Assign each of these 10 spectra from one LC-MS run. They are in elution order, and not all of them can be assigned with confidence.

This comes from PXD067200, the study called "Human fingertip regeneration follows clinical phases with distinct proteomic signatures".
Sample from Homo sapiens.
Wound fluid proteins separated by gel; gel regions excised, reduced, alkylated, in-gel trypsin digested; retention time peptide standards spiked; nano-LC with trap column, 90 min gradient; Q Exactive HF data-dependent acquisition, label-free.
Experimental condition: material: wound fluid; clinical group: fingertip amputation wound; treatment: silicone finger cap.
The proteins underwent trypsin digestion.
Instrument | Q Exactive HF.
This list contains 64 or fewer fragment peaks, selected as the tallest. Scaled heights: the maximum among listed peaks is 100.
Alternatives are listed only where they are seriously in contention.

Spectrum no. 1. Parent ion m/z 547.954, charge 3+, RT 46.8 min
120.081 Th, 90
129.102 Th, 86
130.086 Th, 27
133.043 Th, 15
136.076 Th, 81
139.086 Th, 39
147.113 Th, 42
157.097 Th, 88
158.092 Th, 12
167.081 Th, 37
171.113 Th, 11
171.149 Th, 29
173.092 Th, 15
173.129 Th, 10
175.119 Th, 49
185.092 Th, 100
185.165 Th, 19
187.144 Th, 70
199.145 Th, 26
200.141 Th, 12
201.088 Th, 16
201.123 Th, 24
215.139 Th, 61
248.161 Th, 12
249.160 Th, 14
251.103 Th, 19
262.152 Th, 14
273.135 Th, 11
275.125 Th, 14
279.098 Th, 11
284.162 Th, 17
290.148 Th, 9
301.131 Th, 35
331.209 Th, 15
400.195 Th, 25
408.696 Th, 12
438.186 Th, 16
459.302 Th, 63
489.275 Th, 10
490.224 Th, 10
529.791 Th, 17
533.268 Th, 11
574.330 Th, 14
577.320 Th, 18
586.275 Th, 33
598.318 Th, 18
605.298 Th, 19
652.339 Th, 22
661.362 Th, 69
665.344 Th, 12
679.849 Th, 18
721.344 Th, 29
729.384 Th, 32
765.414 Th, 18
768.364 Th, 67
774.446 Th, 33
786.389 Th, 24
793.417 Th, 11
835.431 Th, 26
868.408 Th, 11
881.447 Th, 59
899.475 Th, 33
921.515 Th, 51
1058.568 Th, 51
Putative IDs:
1) [+42.0106]-AAVYHHFISDGVRK (good, 85%)
Fragment annotation:
185.092  b2
120.081  Imm-F
157.097  a2
129.102  y1-H2O
136.076  Imm-Y
661.362  y6
459.302  y4
1058.568  y9
921.515  y8
147.113  y1
167.081  b2-H2O
301.131  int. YH
774.446  y7
729.384  y12 2+
721.344  b6
130.086  y1-NH3
400.195  int. VYH
201.123  int. IS
598.318  y10 2+
679.849  y11 2+
284.162  b3
529.791  y9 2+
438.186  int. YHH
275.125  int. HH
574.330  y5
171.113  int. AV
868.408  b7
273.135  int. YH-CO
173.129  int. IS-CO

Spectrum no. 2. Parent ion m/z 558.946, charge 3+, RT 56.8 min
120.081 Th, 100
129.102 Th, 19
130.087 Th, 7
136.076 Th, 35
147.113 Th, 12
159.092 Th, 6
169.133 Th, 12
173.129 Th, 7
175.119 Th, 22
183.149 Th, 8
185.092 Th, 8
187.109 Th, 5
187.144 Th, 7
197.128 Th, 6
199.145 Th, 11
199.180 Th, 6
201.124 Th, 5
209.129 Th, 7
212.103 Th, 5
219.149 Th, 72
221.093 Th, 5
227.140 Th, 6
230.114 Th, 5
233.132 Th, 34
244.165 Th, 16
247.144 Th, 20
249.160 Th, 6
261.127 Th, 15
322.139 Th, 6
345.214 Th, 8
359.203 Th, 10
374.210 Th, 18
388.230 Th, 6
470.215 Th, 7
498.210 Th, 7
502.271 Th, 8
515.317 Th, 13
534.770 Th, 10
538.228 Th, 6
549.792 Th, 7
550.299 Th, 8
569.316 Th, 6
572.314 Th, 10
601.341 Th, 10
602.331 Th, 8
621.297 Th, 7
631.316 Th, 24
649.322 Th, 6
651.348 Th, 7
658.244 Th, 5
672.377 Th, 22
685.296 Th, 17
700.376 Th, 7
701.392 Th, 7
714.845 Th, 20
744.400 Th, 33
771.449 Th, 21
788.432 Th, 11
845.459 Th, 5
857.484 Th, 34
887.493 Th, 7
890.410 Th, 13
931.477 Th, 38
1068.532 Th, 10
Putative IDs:
1) FVMSAAHC[+57.0215]VANVNVR (firm, 99%)
Fragment annotation:
120.081  Imm-F
219.149  a2
931.477  y8
672.377  y6
175.119  y1
771.449  y7
714.845  y13 2+
247.144  b2
534.770  y9 2+
1068.532  y9
601.341  y5
649.322  y12 2+
388.230  y3
212.103  int. SAA-H2O
230.114  int. SAA

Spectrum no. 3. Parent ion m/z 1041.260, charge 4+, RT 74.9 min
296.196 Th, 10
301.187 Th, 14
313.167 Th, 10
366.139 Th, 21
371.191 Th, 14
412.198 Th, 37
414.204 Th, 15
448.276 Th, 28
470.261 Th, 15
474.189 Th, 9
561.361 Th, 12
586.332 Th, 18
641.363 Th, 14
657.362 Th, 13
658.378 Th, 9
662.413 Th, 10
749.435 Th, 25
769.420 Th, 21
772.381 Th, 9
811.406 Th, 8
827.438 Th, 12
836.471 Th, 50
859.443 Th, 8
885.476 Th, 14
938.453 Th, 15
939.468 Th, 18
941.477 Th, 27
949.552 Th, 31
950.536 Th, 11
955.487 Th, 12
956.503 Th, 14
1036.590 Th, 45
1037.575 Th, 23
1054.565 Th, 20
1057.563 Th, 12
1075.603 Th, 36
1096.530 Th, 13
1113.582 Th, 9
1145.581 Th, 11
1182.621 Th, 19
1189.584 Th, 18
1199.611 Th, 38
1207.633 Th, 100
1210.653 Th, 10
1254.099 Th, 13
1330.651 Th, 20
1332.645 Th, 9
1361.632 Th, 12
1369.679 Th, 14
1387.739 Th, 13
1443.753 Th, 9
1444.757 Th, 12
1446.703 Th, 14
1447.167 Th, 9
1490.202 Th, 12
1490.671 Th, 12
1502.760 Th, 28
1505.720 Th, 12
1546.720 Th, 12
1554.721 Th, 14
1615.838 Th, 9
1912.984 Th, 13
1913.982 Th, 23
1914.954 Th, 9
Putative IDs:
1) VQWKVDNALQSGNSQESVTEQ[+0.9840]DSKDSTYSLSSTLTLSK (fair, 70%)
2) VQWKVDNALQSGNSQESVTEQDSKDSTYSLSSTLTLSK at M+1 (speculative, 10%)
Fragment annotation, taking the likeliest candidate:
836.471  y8
1036.590  y10
949.552  y9
448.276  y4
1502.760  y14
941.477  b8
749.435  y7
1330.651  b24 2+
1054.565  b9
1182.621  b10
1189.584  y22 2+
1554.721  y29 2+
1387.739  y13
1254.099  y23 2+
1096.530  y20 2+
561.361  y5
1490.671  y28 2+
1361.632  y25 2+
662.413  y6
1447.167  y27 2+
859.443  y16 2+

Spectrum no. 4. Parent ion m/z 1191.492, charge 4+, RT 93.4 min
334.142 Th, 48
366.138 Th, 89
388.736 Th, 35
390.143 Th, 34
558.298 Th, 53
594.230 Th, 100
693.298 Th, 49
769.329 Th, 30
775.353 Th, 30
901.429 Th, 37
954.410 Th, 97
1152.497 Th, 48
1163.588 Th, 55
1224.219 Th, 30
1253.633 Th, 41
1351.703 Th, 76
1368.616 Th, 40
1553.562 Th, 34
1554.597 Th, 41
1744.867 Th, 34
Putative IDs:
1) DTWVEHWPEEDEC[+57.0215]QDEENQKQC[+57.0215]QDLGAFTESM[+15.9949]VVFGC[+57.0215]PN at M+3 (tentative, 50%)
Fragment annotation:
594.230  y5
954.410  b7
693.298  y6
334.142  int. SM[+15.9949]V
1152.497  y20 2+
390.143  y3

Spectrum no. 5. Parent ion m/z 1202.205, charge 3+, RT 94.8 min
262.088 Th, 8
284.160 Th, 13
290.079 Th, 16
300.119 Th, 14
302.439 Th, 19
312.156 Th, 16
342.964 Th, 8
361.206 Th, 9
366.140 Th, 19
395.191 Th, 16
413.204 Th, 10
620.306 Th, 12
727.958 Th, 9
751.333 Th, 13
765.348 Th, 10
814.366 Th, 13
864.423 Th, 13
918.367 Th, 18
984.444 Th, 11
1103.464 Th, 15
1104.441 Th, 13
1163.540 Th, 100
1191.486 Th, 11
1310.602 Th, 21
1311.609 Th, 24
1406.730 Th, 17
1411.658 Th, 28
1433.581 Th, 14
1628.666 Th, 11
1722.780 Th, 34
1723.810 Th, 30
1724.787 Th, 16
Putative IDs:
1) C[+57.0215]EPPGTTC[+57.0215]TVSGWGTTTSPDVTFPSDLMC[+57.0215]VDVK at M+2 (good, 90%)
Fragment annotation:
1163.540  y10
1722.780  y15
1411.658  y12
1311.609  y11 isotope
1310.602  y11
290.079  b2
312.156  int. PDV
1103.464  b10
300.119  int. SPD
1433.581  b13
864.423  y7
751.333  y6
620.306  y5
413.204  int. PDVT
361.206  y3
262.088  a2

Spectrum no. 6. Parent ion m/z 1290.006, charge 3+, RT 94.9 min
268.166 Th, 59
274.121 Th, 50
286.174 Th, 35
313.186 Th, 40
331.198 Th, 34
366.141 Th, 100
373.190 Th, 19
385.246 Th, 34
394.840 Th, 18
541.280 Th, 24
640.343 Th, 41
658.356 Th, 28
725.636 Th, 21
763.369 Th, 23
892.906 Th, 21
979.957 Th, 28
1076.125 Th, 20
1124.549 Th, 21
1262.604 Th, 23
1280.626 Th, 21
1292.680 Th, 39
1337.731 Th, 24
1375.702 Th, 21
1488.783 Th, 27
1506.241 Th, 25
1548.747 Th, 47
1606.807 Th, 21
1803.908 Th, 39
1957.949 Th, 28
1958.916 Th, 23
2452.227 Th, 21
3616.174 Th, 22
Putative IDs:
1) ATLVC[+57.0215]LISDFYPGAVTVAWKADSSPVKAGVETTTPSK at M+1 (tentative, 60%)
Fragment annotation:
268.166  b3-H2O
640.343  b6-H2O
313.186  y3-H2O
1292.680  y26 2+
286.174  b3
385.246  b4
331.198  y3
658.356  b6
1488.783  y15
763.369  y7
373.190  y7-H2O 2+

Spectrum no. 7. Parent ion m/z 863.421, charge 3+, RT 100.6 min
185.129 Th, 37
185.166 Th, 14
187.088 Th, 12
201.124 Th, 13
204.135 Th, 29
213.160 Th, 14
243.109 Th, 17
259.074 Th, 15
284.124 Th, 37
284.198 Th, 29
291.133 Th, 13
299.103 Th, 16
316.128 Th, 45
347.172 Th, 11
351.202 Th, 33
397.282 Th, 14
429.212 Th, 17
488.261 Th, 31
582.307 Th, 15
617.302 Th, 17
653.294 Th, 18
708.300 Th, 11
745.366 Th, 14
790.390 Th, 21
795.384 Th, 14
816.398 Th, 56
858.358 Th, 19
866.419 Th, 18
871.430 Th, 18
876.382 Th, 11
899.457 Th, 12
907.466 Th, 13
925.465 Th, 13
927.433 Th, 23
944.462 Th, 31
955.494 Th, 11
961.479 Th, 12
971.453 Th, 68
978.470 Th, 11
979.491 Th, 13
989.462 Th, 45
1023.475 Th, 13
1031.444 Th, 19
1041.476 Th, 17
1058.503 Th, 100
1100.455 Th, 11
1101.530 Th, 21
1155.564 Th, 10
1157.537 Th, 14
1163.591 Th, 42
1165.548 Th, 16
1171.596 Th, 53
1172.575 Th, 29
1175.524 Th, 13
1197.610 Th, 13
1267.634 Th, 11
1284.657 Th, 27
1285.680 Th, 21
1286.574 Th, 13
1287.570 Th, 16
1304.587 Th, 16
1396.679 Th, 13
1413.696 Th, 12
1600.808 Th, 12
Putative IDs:
1) [+42.0106]-SM[+15.9949]GGKEDLIWELLNQAQEHFGK (good, 85%)
Fragment annotation:
1058.503  y9
971.453  b9-H2O
816.398  y7
1171.596  y10
989.462  b9
316.128  b6-NH3 2+
351.202  y3
944.462  y8
488.261  y4
204.135  y2
1284.657  y11
927.433  y8-NH3
858.358  b8-H2O
429.212  int. IWE
617.302  y5
1041.476  y9-NH3
243.109  int. NQ
1304.587  b11
1287.570  b11-NH3
259.074  b2-H2O
745.366  y6
1157.537  b10-H2O
1286.574  b11-H2O
1396.679  y12-NH3
925.465  b9-CH4SO
1175.524  b10
1413.696  y12
876.382  b8
1267.634  y11-NH3

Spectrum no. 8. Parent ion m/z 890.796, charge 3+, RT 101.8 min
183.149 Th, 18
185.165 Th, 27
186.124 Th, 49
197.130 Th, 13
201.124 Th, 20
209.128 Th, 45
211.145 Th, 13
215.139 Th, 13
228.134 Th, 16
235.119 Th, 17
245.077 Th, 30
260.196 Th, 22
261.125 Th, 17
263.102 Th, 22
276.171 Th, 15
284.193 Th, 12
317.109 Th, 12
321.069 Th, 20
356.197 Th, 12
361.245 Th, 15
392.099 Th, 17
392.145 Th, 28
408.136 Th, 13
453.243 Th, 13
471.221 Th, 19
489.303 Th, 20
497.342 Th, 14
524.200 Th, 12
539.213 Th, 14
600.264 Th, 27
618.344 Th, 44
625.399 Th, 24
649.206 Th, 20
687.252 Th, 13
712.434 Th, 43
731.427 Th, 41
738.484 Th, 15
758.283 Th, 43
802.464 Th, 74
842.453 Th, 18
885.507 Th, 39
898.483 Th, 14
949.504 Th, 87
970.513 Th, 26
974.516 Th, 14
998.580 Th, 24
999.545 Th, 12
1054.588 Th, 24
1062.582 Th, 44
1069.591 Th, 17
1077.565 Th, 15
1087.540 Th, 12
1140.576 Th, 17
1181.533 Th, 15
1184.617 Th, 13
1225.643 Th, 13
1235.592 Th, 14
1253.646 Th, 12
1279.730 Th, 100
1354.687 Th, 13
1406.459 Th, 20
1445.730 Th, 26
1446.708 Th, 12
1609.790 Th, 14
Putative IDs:
1) LVK[+57.0215]VQLSNDFDEYIM[+15.9949]AIEQTIK (fair, 65%)
Fragment annotation:
949.504  y8
802.464  y7
618.344  y5
1062.582  y9
731.427  y6
885.507  y8-CH4SO
392.145  int. FDE
185.165  a2
1445.730  b12
998.580  y9-CH4SO
1054.588  b9
625.399  b5
260.196  y2
489.303  y4
738.484  b6
361.245  y3
497.342  b4
1225.643  y10
1354.687  y11
408.136  int. DEY
1184.617  b10-NH3
317.109  int. SND

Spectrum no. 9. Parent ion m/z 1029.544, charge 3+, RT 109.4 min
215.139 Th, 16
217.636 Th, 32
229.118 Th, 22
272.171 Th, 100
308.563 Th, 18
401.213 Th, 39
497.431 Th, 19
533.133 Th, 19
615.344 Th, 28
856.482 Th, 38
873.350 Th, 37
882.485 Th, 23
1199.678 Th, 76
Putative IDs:
1) VELLSASSLLPLDSNGSSDPFVQLTLEPR at M+2 (tentative, 55%)
2) VELLSASSLLPLDSN[+0.9840]GSSDPFVQLTLEPR at M+1 (speculative, 5%)
Fragment annotation, taking the likeliest candidate:
272.171  y2
1199.678  y10
401.213  y3
856.482  y7
615.344  y5
882.485  b9-H2O
229.118  b2
215.139  int. LT

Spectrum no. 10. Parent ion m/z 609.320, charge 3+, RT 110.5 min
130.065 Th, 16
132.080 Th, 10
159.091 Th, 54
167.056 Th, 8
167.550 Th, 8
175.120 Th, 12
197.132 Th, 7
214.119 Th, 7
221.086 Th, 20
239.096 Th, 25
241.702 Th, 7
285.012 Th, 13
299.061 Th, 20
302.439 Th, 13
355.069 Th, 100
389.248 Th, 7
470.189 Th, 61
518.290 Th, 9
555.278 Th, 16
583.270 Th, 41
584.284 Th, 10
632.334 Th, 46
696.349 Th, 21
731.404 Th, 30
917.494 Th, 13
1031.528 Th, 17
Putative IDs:
1) [+26.0157]-VNDDIIVNWVNETLR (good, 85%)
Fragment annotation:
470.189  b4
159.091  Imm-W
632.334  y5
583.270  b5
731.404  y6
696.349  b6
1031.528  y8
555.278  a5
917.494  y7
175.120  y1
518.290  y4
389.248  y3
214.119  int. VN